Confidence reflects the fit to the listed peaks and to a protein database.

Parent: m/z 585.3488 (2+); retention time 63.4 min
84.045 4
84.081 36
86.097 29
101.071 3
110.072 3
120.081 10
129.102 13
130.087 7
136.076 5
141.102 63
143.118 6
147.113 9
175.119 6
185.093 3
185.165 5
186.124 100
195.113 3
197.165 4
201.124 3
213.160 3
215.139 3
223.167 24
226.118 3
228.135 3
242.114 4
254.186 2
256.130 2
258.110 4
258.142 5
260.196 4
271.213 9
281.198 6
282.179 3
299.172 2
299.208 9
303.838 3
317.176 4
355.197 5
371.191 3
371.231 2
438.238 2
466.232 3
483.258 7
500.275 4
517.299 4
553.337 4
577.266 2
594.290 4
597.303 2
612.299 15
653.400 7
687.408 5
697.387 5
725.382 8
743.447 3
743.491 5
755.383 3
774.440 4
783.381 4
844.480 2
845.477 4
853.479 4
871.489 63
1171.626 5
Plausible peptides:
1) [Carbamidomethyl]-KIPSGLQELK [0.90]
Mods: carbamidomethylation on the N-terminus | Theoretical neutral mass: 1168.6816 Da | Precursor mass error: +1.3 ppm | Intensity explained: 63% | Bond coverage: 7 of 9 | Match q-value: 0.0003 | Neutral mass: 1168.683 Da
Fragment matches: E-H2O immonium at 84.045; K-NH3 immonium at 84.081; L/I immonium at 86.097; Q immonium at 101.071; y1-H2O at 129.102; y1-NH3 at 130.087; y1 at 147.113; int(PS) at 185.093; b1 at 186.124; int(PSG) at 242.114; int(QE) at 258.110; y2 at 260.196; a2 at 271.213; b2-H2O at 281.198; b2-NH3 at 282.179; int(GLQ) at 299.172; b2 at 299.208; int(IPSG) at 355.197; int(LQE) at 371.191; y3-H2O at 371.231; int(PSGLQ) at 483.258; y4-NH3 at 500.275; y4 at 517.299; int(PSGLQE) at 612.299; b6 at 653.400; y6 at 687.408; y7 at 774.440; y8-H2O at 853.479; y8 at 871.489

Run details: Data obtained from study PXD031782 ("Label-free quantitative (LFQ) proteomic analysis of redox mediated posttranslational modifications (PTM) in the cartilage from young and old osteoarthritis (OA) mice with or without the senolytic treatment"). Sample source (organism): Mus musculus. Conditions of this sample: strain: C57BL/6; material: knee joint cartilage; health: osteoarthritis (anterior cruciate ligament transection). Protein digestion was performed with trypsin. MS instrument: Q Exactive HF.